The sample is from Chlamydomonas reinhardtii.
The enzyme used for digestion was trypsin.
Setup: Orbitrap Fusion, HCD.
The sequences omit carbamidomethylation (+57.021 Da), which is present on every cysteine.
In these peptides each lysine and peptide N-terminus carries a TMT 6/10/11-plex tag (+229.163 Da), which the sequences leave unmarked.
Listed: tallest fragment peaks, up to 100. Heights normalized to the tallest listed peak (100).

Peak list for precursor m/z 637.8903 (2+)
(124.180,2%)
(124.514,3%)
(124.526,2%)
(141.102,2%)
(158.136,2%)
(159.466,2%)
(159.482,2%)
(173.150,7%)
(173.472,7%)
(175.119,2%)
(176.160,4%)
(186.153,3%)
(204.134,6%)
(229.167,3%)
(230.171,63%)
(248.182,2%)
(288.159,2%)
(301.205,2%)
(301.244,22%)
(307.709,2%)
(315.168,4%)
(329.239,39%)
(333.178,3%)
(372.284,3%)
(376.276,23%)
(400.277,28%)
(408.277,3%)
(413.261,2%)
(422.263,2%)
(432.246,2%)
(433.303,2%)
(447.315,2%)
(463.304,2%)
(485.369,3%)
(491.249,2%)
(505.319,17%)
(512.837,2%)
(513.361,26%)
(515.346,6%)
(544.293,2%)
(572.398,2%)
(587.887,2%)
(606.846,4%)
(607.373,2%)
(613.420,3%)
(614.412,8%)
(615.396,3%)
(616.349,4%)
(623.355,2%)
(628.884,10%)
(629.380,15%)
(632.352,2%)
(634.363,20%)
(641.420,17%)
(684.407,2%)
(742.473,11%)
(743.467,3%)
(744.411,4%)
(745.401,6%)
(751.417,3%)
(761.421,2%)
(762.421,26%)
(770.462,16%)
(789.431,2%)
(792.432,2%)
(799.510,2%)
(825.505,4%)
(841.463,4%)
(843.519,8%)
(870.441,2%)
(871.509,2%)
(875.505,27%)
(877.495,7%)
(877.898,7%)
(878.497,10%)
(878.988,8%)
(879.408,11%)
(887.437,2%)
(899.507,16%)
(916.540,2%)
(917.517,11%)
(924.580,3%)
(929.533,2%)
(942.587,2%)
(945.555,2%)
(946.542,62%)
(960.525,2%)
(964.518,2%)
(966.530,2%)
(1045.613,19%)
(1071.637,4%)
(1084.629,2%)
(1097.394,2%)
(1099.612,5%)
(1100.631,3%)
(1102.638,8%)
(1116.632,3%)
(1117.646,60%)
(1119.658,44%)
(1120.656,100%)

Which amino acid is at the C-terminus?
Lysine (K)

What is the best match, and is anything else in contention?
{"VALQEEK": "99%"}

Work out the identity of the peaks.
whole tag (230.171) | a1 (301.244) | b1 (329.239) | a2 (372.284) | y1 (376.276) | b2 (400.277) | a3 (485.369) | y2 (505.319) | b3 (513.361) | y3-18 (616.349) | precursor-18^2 (628.884) | precursor-17^2 (629.380) | y3 (634.363) | b4 (641.420) | y4-18 (744.411) | y4-17 (745.401) | y4 (762.421) | b5 (770.462) | a6 (871.509) | y5 (875.505) | b6 (899.507) | y6 (946.542)

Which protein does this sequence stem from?
thermospermine synthase (SPS1m, D5LAY0), residues 290 to 296 (other genes whose proteins hold it: 1).

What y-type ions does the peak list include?
y1, y2, y3, y4, y5 and y6.

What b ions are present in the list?
b1, b2, b3, b4, b5 and b6.

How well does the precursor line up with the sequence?
Calculated m/z: 637.8896; error: +1.0 ppm.